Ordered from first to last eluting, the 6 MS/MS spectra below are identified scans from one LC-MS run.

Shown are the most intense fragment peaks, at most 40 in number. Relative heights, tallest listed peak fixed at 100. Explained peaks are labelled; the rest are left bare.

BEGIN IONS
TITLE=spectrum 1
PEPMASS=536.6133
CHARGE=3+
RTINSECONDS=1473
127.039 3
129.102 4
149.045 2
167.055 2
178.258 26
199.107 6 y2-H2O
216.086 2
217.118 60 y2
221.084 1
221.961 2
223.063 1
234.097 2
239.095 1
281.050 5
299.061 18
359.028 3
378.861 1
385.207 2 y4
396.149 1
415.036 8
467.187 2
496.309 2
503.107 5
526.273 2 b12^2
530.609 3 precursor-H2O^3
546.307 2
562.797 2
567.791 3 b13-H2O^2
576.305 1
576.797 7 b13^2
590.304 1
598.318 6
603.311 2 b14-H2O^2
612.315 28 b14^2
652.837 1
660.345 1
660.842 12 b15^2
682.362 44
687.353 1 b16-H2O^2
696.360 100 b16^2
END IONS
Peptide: GGGERRGAPAAATAPAPT
Chance of being right: 0.90
Formula: C66H110N24O23 | Neutral mass: 1606.818 Da

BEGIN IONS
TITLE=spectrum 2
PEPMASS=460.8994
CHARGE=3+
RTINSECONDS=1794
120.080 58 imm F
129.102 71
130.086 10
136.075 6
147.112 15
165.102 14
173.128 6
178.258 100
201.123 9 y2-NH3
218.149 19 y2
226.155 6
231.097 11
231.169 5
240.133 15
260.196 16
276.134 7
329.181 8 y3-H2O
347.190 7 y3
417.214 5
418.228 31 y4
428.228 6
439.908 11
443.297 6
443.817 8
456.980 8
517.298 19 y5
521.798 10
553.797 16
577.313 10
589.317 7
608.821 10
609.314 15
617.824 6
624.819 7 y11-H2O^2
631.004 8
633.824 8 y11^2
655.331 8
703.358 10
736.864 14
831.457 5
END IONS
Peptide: NPKFM[+15.9949]ETVAEKA
Chance of being right: 0.90
Formula: C60H97N15O20S | Neutral mass: 1379.676 Da

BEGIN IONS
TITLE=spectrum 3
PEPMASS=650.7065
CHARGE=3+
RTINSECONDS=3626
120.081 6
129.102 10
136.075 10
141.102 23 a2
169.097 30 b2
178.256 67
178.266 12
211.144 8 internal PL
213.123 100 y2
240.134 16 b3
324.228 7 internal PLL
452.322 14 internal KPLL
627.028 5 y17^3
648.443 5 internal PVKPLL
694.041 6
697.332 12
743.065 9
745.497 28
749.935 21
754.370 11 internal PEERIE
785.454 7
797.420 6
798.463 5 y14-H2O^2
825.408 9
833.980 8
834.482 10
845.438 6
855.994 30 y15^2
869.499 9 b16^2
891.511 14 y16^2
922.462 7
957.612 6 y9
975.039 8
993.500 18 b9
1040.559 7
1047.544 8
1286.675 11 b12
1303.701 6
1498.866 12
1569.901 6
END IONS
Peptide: APAPEERIEPPVKPLLPP
Chance of being right: 0.90
Formula: C91H148N22O25 | Neutral mass: 1949.098 Da

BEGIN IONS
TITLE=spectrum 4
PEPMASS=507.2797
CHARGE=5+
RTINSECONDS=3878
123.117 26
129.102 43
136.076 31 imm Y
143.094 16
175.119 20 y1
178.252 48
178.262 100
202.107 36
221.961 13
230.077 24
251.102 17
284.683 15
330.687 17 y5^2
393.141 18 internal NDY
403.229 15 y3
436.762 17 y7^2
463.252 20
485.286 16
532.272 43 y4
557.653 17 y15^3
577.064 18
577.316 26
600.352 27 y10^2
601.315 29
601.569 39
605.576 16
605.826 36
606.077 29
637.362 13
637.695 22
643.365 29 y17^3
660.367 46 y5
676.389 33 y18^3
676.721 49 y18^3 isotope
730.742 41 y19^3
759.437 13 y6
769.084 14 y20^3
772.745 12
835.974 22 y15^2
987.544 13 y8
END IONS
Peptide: INDYVEKGTQGKIVDLVKELDR
Chance of being right: 0.99
Formula: C111H186N30O37 | Neutral mass: 2531.362 Da

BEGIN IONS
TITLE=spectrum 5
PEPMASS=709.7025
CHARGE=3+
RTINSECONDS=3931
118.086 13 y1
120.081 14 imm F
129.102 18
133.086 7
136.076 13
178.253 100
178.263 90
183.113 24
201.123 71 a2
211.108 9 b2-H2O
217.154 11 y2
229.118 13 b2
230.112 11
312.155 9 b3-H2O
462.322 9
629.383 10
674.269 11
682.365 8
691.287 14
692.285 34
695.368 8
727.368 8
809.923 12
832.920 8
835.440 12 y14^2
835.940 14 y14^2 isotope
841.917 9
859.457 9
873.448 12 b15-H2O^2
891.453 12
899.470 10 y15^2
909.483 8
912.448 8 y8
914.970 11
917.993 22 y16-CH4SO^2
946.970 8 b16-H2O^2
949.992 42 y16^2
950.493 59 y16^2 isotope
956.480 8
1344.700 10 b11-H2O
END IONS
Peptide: EVTQNNFRLLFKGSEM[+15.9949]VV
Chance of being right: 0.90
Formula: C94H151N25O29S | Neutral mass: 2126.086 Da

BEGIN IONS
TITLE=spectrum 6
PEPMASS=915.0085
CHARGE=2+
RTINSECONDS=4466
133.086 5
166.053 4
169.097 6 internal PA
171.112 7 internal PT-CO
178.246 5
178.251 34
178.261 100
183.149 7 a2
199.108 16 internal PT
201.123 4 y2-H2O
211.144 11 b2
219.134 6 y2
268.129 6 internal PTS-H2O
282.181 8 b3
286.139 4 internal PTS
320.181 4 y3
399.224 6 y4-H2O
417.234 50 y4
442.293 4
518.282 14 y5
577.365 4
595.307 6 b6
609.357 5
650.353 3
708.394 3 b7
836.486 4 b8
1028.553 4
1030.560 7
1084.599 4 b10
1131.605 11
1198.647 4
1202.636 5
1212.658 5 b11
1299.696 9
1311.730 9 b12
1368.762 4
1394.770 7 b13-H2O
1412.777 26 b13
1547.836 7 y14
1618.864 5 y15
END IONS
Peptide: IPAPTDLKFTQVTPTSL
Chance of being right: 0.99
Formula: C84H137N19O26 | Neutral mass: 1828.002 Da

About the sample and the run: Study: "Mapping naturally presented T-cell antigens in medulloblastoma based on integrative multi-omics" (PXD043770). The material is from Homo sapiens. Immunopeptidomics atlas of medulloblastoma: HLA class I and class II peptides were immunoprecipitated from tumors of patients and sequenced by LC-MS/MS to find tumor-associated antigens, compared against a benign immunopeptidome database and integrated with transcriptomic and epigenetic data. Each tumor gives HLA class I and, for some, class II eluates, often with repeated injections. Experimental condition: material: brain tumor tissue; clinical group: medulloblastoma; extract: HLA class II immunoprecipitation (Tü39 and L243). There was no protease digestion in this experiment. The instrument was Orbitrap Fusion Lumos, and the fragmentation method was HCD.